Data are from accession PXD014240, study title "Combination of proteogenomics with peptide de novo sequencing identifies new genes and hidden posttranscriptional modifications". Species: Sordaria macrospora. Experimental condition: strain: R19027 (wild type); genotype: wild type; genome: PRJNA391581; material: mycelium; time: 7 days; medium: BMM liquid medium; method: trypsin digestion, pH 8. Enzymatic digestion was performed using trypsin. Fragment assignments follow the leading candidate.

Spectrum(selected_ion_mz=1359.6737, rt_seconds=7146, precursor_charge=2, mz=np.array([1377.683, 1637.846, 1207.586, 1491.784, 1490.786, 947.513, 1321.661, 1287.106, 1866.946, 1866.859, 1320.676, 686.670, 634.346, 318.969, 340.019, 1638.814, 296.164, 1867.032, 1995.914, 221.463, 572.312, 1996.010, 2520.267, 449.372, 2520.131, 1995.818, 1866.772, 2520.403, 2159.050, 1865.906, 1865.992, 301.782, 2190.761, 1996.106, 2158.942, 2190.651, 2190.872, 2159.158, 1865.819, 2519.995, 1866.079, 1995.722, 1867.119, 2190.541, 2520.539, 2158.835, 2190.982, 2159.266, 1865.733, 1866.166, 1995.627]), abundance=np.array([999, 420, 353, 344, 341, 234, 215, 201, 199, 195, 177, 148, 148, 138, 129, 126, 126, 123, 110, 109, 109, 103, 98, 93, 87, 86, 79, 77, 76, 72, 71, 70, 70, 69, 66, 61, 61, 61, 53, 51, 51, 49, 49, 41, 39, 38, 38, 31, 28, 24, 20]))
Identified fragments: y13 1377.683, y15 1637.846, y11 1207.586, y14 isotope 1491.784, y14 1490.786, y9 947.513, y17 1866.946, y12 1320.676, y6 634.346, b3 296.164, y18 1996.010, y22 2520.267, y19 2159.050
Assignment: TPPYTYETQFLGLMEALEASSTIR, 99%
Formula: C122H188N28O40S; Mass error: +2.6 ppm; Explained intensity: 54%; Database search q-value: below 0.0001; Source protein: Dihydroorotate dehydrogenase (fumarate) (SMACR_05569, A0A8S8ZEF4); Protein's organism: Sordaria macrospora; Measured neutral mass: 2717.333 Da; Order not fixed by the main ion series: T1-P2, Y4-T5, T8-Q9, M14-E15, A16-E18, A19-R24